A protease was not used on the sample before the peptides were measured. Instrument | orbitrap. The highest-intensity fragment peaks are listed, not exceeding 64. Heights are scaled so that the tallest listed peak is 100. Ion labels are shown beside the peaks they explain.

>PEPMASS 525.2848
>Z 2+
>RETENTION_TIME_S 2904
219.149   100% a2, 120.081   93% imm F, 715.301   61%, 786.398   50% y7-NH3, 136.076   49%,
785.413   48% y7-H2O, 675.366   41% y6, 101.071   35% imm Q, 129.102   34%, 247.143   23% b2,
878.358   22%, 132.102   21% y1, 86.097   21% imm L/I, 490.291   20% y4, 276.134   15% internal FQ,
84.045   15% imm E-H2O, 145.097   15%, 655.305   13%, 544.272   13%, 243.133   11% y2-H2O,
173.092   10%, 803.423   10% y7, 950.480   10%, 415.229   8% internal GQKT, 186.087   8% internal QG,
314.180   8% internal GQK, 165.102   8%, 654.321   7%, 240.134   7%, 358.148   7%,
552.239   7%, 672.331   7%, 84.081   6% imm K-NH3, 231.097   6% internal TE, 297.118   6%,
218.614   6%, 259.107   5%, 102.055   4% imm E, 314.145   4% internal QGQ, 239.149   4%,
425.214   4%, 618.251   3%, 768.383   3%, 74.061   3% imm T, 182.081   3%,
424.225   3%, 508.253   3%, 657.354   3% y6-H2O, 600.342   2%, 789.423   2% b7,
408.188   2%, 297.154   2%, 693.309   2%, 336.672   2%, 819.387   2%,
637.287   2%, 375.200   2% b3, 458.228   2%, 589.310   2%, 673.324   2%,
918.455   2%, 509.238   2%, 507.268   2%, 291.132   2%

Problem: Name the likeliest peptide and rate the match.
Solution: VFQGQKTEL [confident]

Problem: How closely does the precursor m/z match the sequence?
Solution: Against the calculated m/z of 525.2849, the error is -0.3 ppm.

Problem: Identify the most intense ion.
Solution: m/z 219.149 is a2: the first 2 residues (VF), charge 1+, minus CO.

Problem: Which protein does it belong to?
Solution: E3 ubiquitin-protein ligase TRIM63 (TRIM63, Q969Q1), residues 162 to 170.